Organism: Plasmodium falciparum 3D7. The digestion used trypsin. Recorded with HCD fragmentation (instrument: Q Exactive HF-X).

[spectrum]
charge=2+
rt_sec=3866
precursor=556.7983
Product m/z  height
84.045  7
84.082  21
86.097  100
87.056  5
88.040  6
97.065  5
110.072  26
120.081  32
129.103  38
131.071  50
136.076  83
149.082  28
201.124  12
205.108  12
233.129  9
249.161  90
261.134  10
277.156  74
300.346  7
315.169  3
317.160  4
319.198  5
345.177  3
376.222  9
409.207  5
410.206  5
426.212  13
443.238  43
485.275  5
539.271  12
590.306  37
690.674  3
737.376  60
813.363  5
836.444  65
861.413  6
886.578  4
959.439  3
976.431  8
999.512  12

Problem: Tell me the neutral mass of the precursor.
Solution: M = (m/z − 1.00728) × 2 = 1111.582 Da.

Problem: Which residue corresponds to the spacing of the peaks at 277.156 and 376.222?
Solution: A residue mass of 99.068, that of valine (V), matches the observed gap of 99.066.

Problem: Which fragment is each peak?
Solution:
- 443.238: y4
- 590.306: y5
- 737.376: y6
- 836.444: y7
- 999.512: y8
- 277.156: b2
- 376.222: b3
- 426.212: y4-17
- 249.161: a2
- 410.206: int. YVF
- 86.097: L/I immonium
- 87.056: N immonium
- 120.081: F immonium
- 136.076: Y immonium

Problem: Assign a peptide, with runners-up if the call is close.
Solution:
  IYVFFPNGR | near certain, 99%

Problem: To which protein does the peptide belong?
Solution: ethanolamine kinase (PF3D7_1124600, Q8IIB7), residues 169 to 177.

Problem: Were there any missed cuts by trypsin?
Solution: The peptide contains none.

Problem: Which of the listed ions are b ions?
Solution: b2 and b3.